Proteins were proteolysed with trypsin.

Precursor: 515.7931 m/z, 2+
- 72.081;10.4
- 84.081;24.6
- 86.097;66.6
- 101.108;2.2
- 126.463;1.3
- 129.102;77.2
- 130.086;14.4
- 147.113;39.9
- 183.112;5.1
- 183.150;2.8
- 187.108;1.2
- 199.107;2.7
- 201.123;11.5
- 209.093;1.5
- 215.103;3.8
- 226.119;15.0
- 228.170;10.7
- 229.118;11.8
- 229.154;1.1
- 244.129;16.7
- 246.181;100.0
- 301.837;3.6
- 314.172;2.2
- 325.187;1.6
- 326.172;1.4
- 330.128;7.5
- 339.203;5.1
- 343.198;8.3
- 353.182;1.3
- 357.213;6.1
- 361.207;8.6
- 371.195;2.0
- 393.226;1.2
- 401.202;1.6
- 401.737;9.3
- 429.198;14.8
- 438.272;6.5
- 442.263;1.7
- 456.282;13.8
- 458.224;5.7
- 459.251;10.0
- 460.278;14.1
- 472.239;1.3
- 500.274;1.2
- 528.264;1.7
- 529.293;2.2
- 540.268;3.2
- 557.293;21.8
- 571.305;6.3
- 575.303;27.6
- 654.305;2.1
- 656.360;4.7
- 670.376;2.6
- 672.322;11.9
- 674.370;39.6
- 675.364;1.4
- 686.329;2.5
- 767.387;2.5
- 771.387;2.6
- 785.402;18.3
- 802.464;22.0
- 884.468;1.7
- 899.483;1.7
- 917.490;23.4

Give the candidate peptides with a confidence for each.
#1 IDKVDVDVK - near certain

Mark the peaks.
{"imm(V)": 72.081, "imm(K-NH3)": 84.081, "imm(L/I)": 86.097, "imm(K)": 101.108, "y1-H2O": 129.102, "y1-NH3": 130.086, "y1": 147.113, "int VD-CO": 187.108, "a2": 201.123, "int VD": 215.103, "y2-H2O": 228.170, "b2": 229.118, "y2-NH3": 229.154, "int DK": 244.129, "y2": 246.181, "int VDV": 314.172, "int DVD": 330.128, "b3-H2O": 339.203, "y3-H2O": 343.198, "b3": 357.213, "y3": 361.207, "y7-NH3²⁺": 393.226, "y7²⁺": 401.737, "int VDVD": 429.198, "b4-H2O": 438.272, "y4-H2O": 442.263, "b4": 456.282, "int DKVD": 458.224, "y8²⁺": 459.251, "y4": 460.278, "y5-H2O": 557.293, "b5": 571.305, "y5": 575.303, "y6-H2O": 656.360, "b6": 670.376, "y6": 674.370, "b7-H2O": 767.387, "b7": 785.402, "y7": 802.464, "b8": 884.468, "y8-H2O": 899.483, "y8": 917.490}

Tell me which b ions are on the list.
b2, b3, b4, b5, b6, b7 and b8.

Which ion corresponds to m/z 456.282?
The m/z 456.282 peak is b4, meaning the first 4 residues (IDKV), charge 1+.